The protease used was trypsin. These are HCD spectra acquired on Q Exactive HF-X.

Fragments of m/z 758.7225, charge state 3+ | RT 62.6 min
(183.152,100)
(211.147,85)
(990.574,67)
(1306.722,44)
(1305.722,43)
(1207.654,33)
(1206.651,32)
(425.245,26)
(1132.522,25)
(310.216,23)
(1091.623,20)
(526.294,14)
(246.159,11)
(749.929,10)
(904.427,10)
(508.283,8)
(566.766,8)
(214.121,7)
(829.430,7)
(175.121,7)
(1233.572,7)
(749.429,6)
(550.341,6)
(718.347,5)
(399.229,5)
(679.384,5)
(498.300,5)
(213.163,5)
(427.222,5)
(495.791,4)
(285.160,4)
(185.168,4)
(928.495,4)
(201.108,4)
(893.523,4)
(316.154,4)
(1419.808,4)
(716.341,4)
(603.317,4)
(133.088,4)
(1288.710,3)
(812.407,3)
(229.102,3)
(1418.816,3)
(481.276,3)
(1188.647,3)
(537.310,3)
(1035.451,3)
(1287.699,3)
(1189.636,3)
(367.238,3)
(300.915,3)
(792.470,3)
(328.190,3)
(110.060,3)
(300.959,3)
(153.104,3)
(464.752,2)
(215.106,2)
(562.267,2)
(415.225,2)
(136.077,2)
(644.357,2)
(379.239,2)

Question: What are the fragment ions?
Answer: 136.077 imm(Y), 175.121 y(1), 214.121 b(2), 246.159 y(2), 285.160 b(3), 562.267 b(5), 566.766 y(9)^2, 603.317 y(5), 716.341 b(7), 718.347 y(6), 812.407 b(8)-17, 829.430 b(8), 904.427 y(7), 928.495 b(9), 1132.522 y(9), 1233.572 y(10)

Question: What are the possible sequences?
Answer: VNAYNPGIVLTPMWDEIDAR, very high, 99%

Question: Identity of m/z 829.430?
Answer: Peak m/z 829.430 -> b(8): the first 8 residues (VNAYNPGI), charge 1+.

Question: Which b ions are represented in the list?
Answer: b2, b3, b5, b7, b8 and b9.

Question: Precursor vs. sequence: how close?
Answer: That is an error of +13.5 ppm, since the calculated m/z is 758.7123.

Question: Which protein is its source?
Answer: Glucose 1-dehydrogenase (KII88_06810, A0AB35FZU6, Leuconostoc gelidum), residues 179 to 198; number of other genes with the same peptide: 1.